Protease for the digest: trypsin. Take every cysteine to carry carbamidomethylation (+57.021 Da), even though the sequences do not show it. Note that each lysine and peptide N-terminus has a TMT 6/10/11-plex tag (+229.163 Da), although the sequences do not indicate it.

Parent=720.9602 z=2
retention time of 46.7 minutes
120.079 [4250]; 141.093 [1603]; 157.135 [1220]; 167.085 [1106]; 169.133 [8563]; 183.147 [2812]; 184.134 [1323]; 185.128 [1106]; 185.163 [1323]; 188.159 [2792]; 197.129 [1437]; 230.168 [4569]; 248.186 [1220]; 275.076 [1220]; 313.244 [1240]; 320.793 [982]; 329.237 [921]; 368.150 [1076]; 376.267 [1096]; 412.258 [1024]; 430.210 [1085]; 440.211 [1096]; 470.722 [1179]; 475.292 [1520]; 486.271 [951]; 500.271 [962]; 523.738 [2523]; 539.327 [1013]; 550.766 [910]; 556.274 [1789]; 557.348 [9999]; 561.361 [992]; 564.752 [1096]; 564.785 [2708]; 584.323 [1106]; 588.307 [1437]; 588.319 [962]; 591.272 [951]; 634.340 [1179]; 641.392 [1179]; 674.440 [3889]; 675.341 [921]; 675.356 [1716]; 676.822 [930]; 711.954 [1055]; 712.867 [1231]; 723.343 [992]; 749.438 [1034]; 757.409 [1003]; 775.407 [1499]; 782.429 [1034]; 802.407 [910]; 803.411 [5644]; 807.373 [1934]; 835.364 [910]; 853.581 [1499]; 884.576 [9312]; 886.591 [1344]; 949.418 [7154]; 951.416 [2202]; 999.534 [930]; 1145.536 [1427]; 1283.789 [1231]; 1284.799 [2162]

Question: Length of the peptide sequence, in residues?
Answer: Residues: 9.

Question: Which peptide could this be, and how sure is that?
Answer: VLDPLLGQK
Estimated confidence: strong, 95%

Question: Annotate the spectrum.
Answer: {"230.168": "tag ion", "329.237": "b1", "412.258": "int LLGQ", "557.348": "b3", "561.361": "y3", "674.440": "y4", "711.954": "prec-H2O++", "884.576": "y6"}

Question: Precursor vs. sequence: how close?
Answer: The m/z should be 720.9631 in theory, so the error is -4.1 ppm.

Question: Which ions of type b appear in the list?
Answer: b1 and b3.